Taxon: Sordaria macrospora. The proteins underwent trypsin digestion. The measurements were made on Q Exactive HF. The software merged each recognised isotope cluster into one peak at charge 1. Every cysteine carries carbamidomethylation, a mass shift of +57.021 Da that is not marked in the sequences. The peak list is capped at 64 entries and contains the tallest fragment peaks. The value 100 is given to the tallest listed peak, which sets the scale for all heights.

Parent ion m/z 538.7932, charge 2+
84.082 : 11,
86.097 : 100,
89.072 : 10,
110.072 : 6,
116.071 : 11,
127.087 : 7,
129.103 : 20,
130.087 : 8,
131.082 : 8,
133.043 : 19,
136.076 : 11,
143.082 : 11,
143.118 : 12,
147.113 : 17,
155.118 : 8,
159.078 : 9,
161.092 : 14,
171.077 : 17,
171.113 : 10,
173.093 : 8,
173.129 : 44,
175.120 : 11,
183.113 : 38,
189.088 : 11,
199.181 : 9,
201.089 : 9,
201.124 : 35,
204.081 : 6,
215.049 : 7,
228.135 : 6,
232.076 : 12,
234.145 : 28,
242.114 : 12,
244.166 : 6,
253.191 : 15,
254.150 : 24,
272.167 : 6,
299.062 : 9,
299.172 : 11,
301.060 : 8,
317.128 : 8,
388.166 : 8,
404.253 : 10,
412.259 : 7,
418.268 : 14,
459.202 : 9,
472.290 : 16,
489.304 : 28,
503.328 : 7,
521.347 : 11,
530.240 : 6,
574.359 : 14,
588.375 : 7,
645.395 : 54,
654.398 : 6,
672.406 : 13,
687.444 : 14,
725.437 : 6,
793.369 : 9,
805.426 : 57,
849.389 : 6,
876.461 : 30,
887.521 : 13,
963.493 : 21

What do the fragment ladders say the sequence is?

The precursor at m/z 538.7932 with charge 2+ has a neutral mass of 1075.572 Da.

The y series is read from the C-terminus and starts from water plus a proton (19.018):
y1 147.113: +128.095 = K
y2 234.145: +87.032 = S
y4 418.268: +184.123 = possibly A + L/I
y5 489.304: +71.036 = A
y6 588.375: +99.071 = V
y7 645.395: +57.020 = G
y8 805.426: +160.031 = C(+57.02)
y9 876.461: +71.035 = A
y10 963.493: +87.032 = S
The whole peptide (MH+) lies 113.09 above the last y ion, matching L/I

Combined: LSACGVA[184.123]SK. These steps give only the mass of each gap. L is written for L/I.

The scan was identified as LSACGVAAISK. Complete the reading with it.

184.123: AI, 184.121 by calculation
Calculated mass 1075.570 Da; observed 1075.572 Da.

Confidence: 0.99
Fragment annotation:
84.082 → imm(K-NH3)
86.097 → imm(L/I)
129.103 → y1-H2O
130.087 → y1-NH3
131.082 → int. SA-CO
133.043 → imm(C(cam))
143.082 → int. AA
143.118 → int. VA-CO
147.113 → y1
159.078 → int. SA
171.113 → int. VA
173.129 → a2
183.113 → b2-H2O
201.124 → b2
204.081 → int. AC-CO
228.135 → int. GVA
232.076 → int. AC
234.145 → y2
244.166 → a3
254.150 → b3-H2O
299.172 → int. GVAA
317.128 → int. CGV
388.166 → int. ACGV
418.268 → y4
489.304 → y5
588.375 → y6
645.395 → y7
805.426 → y8
876.461 → y9
963.493 → y10